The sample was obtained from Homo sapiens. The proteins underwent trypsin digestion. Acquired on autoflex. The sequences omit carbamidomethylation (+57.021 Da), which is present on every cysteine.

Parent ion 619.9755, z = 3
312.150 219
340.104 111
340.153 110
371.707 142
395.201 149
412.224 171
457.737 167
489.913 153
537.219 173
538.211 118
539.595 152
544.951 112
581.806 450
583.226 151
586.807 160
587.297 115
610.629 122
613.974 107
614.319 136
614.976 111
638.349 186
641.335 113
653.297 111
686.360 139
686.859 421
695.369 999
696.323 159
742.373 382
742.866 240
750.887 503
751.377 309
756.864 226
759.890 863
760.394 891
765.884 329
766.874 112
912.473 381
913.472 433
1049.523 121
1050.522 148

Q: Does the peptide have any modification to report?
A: Yes (cyclisation to pyroglutamate on the N-terminus).

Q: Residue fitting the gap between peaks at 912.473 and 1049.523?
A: It works out to 137.050, which fits histidine (H) (residue mass 137.059).

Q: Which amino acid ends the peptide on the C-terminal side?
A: K (lysine).

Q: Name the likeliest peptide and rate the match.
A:
1) (-17.03)-QDIENILHWNVTQHK (0.99)

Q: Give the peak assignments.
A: 312.150 = a3, 340.153 = b3, 395.201 = y3-NH3, 412.224 = y3, 581.806 = y9^2+, 583.226 = b5, 613.974 = precursor-H2O^3+, 638.349 = y10^2+, 686.360 = y11-H2O^2+, 686.859 = y11-NH3^2+, 695.369 = y11^2+, 696.323 = b6, 750.887 = y12-H2O^2+, 751.377 = y12-NH3^2+, 759.890 = y12^2+, 760.394 = y12^2+ iso1, 912.473 = y7, 913.472 = y7 iso1, 1049.523 = y8, 1050.522 = y8 iso1